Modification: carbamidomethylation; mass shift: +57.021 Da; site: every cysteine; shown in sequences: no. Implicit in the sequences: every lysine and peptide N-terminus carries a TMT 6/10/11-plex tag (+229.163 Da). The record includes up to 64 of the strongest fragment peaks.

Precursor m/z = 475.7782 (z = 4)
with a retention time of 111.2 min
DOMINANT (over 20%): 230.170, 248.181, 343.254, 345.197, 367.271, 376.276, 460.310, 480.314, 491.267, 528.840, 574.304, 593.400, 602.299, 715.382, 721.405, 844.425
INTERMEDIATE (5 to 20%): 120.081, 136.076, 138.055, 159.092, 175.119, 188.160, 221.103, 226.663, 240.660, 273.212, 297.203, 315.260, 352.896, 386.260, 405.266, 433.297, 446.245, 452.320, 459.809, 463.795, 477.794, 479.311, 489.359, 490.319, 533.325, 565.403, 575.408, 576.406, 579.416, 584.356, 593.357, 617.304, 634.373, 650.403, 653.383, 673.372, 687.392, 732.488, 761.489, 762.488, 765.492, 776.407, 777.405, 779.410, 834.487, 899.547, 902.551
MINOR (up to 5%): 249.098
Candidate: DEQIEHWKK
Match confidence: 99%
Other candidates: none
Chemical formula: C78[13C]12H141N18[15N]3O23
Calculated mass: 1899.0823 Da
Error: +0.7 ppm
Share of listed intensity explained: 45%
Protein: Lysine-specific histone demethylase 1A (KDM1A, O60341)
Species: Homo sapiens
Precursor neutral mass: 1899.084 Da
Residues the ladder does not order: E2-Q3
Assignments: 602.299 b3+, 460.310 y3++, 230.170 cleaved tag, 376.276 y1+, 528.840 y4++, 367.271 y2++, 574.304 a3+, 345.197 b1+, 844.425 b5+, 715.382 b4+, 352.896 y4+++, 446.245 a2+, 584.356 y5-H2O++, 593.357 y5++, 687.392 a4+, 159.092 W immonium

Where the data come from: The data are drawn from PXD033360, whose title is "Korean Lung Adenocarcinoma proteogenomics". Sampled organism(s): Homo sapiens. Experimental condition: material: lung tissue; clinical group: never-smoker lung adenocarcinoma without EGFR or ALK alteration; extract: tryptic peptides, high-pH reversed-phase fraction, global proteome; fraction: 13. The enzyme used for digestion was trypsin. Fragmentation was carried out by HCD, with Q Exactive as the instrument.